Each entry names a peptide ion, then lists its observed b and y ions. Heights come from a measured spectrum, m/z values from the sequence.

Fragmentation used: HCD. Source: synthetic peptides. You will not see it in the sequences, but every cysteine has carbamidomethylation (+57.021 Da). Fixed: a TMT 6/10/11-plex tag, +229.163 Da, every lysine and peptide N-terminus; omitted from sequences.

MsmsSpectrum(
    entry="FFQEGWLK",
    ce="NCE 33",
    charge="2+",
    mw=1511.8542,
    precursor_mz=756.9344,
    masses=[376.276, 377.239, 489.360, 524.307, 652.366, 675.439, 732.461, 781.408, 838.430, 861.503, 989.562, 1024.509, 1136.630, 1137.593],
    heights=[999, 899, 519, 470, 430, 180, 869, 689, 280, 390, 250, 360, 480, 460],
    ann=["y1+", "b1+", "y2+", "b2+", "b3+", "y3+", "y4+", "b4+", "b5+", "y5+", "y6+", "b6+", "y7+", "b7+"]
)

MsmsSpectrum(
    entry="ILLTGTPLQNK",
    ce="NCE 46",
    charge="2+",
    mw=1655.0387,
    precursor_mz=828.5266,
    masses=[343.254, 376.276, 456.338, 490.319, 569.422, 618.377, 670.470, 727.492, 731.461, 828.514],
    heights=[999, 180, 699, 180, 250, 100, 100, 110, 30, 150],
    ann=["b1+", "y1+", "b2+", "y2+", "b3+", "y3+", "b4+", "b5+", "y4+", "y5+"]
)

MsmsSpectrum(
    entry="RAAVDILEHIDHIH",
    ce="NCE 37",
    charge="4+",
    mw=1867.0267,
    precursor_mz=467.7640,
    masses=[136.078, 156.077, 193.639, 264.676, 269.161, 314.211, 317.669, 371.724, 386.198, 406.220, 412.242, 428.266, 449.936, 484.808, 488.279, 507.262, 521.247, 533.965, 549.329, 617.859, 634.331, 674.401, 731.914, 742.441, 771.390, 855.525, 968.609, 1097.652],
    heights=[20, 999, 20, 10, 120, 20, 20, 869, 60, 60, 130, 340, 10, 330, 280, 20, 100, 120, 699, 260, 90, 60, 310, 140, 30, 110, 40, 170],
    ann=["y3+++", "y1+", "b1++", "b3++", "y2+", "b4++", "y5++", "b5++", "y6++", "y3+", "b9+++", "b6++", "b10+++", "b7++", "b11+++", "y8++", "y4+", "b12+++", "b8++", "b9++", "y5+", "b10++", "b11++", "b5+", "y6+", "b6+", "b7+", "b8+"]
)

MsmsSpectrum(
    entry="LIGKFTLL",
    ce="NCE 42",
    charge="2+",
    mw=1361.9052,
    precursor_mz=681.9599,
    masses=[245.186, 343.254, 435.812, 456.338, 509.347, 513.360, 559.871, 616.413, 850.560, 907.581, 1020.665],
    heights=[20, 999, 230, 410, 220, 150, 370, 110, 50, 230, 210],
    ann=["y2+", "b1+", "b4++", "b2+", "b5++", "b3+", "b6++", "b7++", "y5+", "y6+", "y7+"]
)

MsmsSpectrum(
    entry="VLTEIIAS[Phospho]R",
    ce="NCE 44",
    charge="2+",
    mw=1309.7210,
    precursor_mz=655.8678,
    masses=[175.119, 329.239, 442.323, 543.370, 672.413, 785.497, 898.581],
    heights=[270, 549, 280, 220, 999, 410, 60],
    ann=["y1+", "b1+", "b2+", "b3+", "b4+", "b5+", "b6+"]
)

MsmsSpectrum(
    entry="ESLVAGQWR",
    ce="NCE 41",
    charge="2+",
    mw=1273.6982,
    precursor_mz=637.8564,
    masses=[175.119, 359.213, 361.198, 446.245, 489.257, 546.278, 559.329, 617.315, 658.397, 716.384, 729.434, 786.456, 829.468, 914.514, 916.500],
    heights=[809, 460, 170, 609, 50, 120, 999, 210, 919, 200, 450, 380, 140, 260, 460],
    ann=["y1+", "b1+", "y2+", "b2+", "y3+", "y4+", "b3+", "y5+", "b4+", "y6+", "b5+", "b6+", "y7+", "b7+", "y8+"]
)

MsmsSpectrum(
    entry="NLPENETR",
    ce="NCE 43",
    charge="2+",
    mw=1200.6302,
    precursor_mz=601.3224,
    masses=[175.119, 276.167, 344.213, 457.297, 519.252, 683.393, 745.348, 797.435, 858.432, 926.478],
    heights=[609, 809, 999, 829, 250, 210, 400, 190, 130, 130],
    ann=["y1+", "y2+", "b1+", "b2+", "y4+", "b4+", "y6+", "b5+", "y7+", "b6+"]
)

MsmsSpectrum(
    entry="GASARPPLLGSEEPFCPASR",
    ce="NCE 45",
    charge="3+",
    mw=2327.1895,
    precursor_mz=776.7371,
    masses=[120.081, 175.119, 262.151, 287.192, 333.188, 336.703, 358.229, 385.230, 430.241, 445.261, 490.298, 516.298, 546.840, 575.351, 590.271, 618.867, 672.399, 683.388, 737.340, 747.909, 796.436, 828.906, 834.393, 869.970, 963.435, 1077.546, 1092.478, 1179.510, 1236.531, 1349.615, 1365.769, 1462.699, 1494.811, 1559.752, 1656.805],
    heights=[323, 953, 999, 200, 61, 123, 353, 46, 476, 569, 138, 369, 92, 123, 246, 200, 138, 599, 92, 768, 277, 46, 953, 77, 184, 61, 61, 46, 353, 215, 46, 77, 46, 92, 138],
    ann=["immonium F", "y1+", "y2+", "b1+", "y3+", "b5++", "b2+", "b6++", "y4+", "b3+", "b8++", "b4+", "b9++", "b10++", "y5+", "b11++", "b5+", "b12++", "y6+", "b13++", "b14++", "y15++", "y7+", "b15++", "y8+", "b19++", "y9+", "y10+", "y11+", "y12+", "b12+", "y13+", "b13+", "y14+", "y15+"]
)

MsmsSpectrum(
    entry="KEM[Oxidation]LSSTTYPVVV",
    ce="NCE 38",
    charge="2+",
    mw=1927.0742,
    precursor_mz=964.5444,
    masses=[118.086, 217.155, 316.223, 413.276, 575.831, 576.339, 587.428, 626.355, 676.878, 677.387, 716.471, 758.410, 806.936, 856.471, 863.506, 976.590, 1063.622, 1150.654, 1251.702, 1352.750, 1515.813],
    heights=[26, 384, 26, 269, 307, 192, 243, 640, 999, 384, 218, 410, 51, 38, 38, 38, 38, 51, 64, 90, 38],
    ann=["y1+", "y2+", "y3+", "y4+", "b6++", "y5+", "b1+", "b7++", "b8++", "y6+", "b2+", "b9++", "b10++", "b11++", "b3+", "b4+", "b5+", "b6+", "b7+", "b8+", "b9+"]
)

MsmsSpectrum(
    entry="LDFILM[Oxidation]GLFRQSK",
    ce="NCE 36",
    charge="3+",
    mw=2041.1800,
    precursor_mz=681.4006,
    masses=[343.254, 376.276, 458.281, 463.308, 532.824, 591.366, 605.350, 718.434, 719.426, 792.960, 831.518, 1035.575],
    heights=[333, 333, 999, 333, 333, 500, 333, 500, 166, 166, 333, 166],
    ann=["b1+", "y1+", "b2+", "y2+", "y7++", "y3+", "b3+", "b4+", "y10++", "y11++", "b5+", "b7+"]
)

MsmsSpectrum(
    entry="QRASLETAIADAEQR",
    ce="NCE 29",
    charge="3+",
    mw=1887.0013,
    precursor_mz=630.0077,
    masses=[303.178, 457.766, 503.257, 508.290, 543.809, 600.351, 618.284, 635.869, 689.321, 693.383, 728.901, 793.423, 802.405, 857.452, 974.490],
    heights=[333, 166, 416, 166, 416, 416, 166, 166, 333, 999, 250, 666, 166, 166, 83],
    ann=["y2+", "b6++", "y4+", "b7++", "b8++", "b9++", "y5+", "b10++", "y6+", "b11++", "b12++", "b13++", "y7+", "b14++", "y9+"]
)

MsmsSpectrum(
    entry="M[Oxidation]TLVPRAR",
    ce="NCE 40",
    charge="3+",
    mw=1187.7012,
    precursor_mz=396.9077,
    masses=[175.119, 246.156, 250.159, 299.693, 356.235, 377.206, 402.257, 406.759, 478.253, 499.310, 591.337, 598.378, 711.462, 812.510],
    heights=[999, 232, 478, 130, 840, 101, 14, 261, 217, 565, 43, 130, 58, 58],
    ann=["y1+", "y2+", "y4++", "y5++", "y6++", "b1+", "y3+", "y7++", "b2+", "y4+", "b3+", "y5+", "y6+", "y7+"]
)

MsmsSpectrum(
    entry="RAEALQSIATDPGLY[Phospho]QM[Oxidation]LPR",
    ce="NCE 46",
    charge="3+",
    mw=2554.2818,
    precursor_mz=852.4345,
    masses=[175.119, 193.639, 272.172, 293.679, 329.198, 385.256, 385.740, 386.271, 449.769, 457.308, 493.285, 549.827, 585.346, 586.351, 657.388, 770.472, 898.531, 985.563, 1385.759],
    heights=[400, 40, 749, 320, 280, 220, 250, 190, 999, 50, 480, 60, 60, 300, 250, 330, 180, 190, 40],
    ann=["y1+", "b1++", "y2+", "b3++", "b4++", "y3+", "b5++", "b1+", "b6++", "b2+", "b7++", "b8++", "b9++", "b3+", "b4+", "b5+", "b6+", "b7+", "b11+"]
)

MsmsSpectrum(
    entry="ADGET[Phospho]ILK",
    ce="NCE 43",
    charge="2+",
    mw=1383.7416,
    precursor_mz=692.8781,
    masses=[301.207, 376.276, 416.234, 473.256, 489.360, 602.298, 602.444, 912.500],
    heights=[310, 999, 859, 230, 460, 310, 210, 60],
    ann=["b1+", "y1+", "b2+", "b3+", "y2+", "b4+", "y3+", "y5+"]
)